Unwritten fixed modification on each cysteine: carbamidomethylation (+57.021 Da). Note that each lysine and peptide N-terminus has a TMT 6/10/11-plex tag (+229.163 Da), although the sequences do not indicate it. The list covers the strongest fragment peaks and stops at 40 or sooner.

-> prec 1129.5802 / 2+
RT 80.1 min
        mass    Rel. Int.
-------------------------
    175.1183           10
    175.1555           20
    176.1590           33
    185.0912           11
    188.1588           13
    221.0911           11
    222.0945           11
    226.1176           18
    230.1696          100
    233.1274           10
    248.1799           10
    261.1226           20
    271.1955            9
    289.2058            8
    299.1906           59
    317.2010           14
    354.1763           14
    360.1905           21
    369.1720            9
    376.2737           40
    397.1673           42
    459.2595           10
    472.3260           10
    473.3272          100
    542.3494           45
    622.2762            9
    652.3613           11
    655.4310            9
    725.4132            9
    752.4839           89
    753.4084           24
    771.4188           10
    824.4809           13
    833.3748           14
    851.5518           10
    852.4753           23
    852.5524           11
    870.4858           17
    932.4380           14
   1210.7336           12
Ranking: {"S(ph)PQQTVPYVVPLS(ph)PK": "firm, 99%"}
Chemical formula: C92[13C]8H164N20[15N]2O32P2 | Error: -4.8 ppm | Share of listed intensity explained: 71% | Bonds covered: 5 of 14 | Species: Homo sapiens
Peaks accounted for: 376.2737: y1 | 473.3272: y2 | 753.4084: y4 | 397.1673: b1 | 622.2762: b3 | 542.3494: y3-H3PO4 | 655.4310: y4-H3PO4 | 752.4839: y5-H3PO4 | 851.5518: y6-H3PO4 | 1210.7336: y9-H3PO4 | 652.3613: b4-H3PO4 | 833.3748: b5-H2O | 852.4753: b6-H3PO4 | 932.4380: b6-H2O | 369.1720: a1 | 226.1176: internal-PQ | 233.1274: internal-PY-CO | 261.1226: internal-PY | 354.1763: internal-PQQ | 360.1905: internal-VPY | 459.2595: internal-VPYV | 230.1696: intact tag | 852.5524: y6-H3PO4+i

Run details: The analysed material came from Homo sapiens. Recorded for this sample: strain: KKU-100; material: biliary tract cancer cells; extract: IMAC phosphopeptide enrichment. The proteins underwent trypsin digestion. For these measurements the instrument was Q Exactive.